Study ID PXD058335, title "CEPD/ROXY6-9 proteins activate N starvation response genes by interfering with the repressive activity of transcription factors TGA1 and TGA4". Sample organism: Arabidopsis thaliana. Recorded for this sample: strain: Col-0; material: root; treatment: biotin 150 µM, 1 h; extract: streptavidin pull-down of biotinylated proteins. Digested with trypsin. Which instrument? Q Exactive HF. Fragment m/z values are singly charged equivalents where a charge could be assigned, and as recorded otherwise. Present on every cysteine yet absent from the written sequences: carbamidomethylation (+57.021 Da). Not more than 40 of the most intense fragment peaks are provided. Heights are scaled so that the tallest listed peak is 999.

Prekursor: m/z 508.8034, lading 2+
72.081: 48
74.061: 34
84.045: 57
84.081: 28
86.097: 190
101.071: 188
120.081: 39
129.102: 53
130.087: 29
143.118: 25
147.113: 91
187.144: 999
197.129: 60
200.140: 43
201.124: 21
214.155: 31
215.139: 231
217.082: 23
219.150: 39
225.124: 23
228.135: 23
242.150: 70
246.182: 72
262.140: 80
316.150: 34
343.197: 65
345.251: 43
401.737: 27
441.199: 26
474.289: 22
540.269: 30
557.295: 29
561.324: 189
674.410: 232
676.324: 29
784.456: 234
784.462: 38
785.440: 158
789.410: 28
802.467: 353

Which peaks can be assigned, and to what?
{"immonium V": 72.081, "a1": 74.061, "immonium E-H2O": 84.045, "immonium K-NH3": 84.081, "immonium L/I": 86.097, "immonium Q": 101.071, "y1-H2O": 129.102, "y1-NH3": 130.087, "y1": 147.113, "a2": 187.144, "b2-H2O": 197.129, "internal IS": 201.124, "internal LQ-CO": 214.155, "b2": 215.139, "internal SE": 217.082, "internal LQ": 242.150, "y2": 246.182, "internal SEV": 316.150, "b3": 343.197, "y3": 345.251, "y7^2+": 401.737, "y4": 474.289, "y5": 561.324, "y6": 674.410, "y7-H2O": 784.456, "y7-NH3": 785.440, "y7": 802.467}

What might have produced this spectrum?
TLQISEVVK
P(correct): 0.99

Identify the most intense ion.
That peak, m/z 187.144, is a2: the first 2 residues (TL), charge 1+, minus CO.

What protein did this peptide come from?
Probable transcriptional regulator SLK1 (SLK1, Q0WVM7), residues 423 to 431 (not unique: other genes encoding it, 6).

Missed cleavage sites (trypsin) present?
It has none.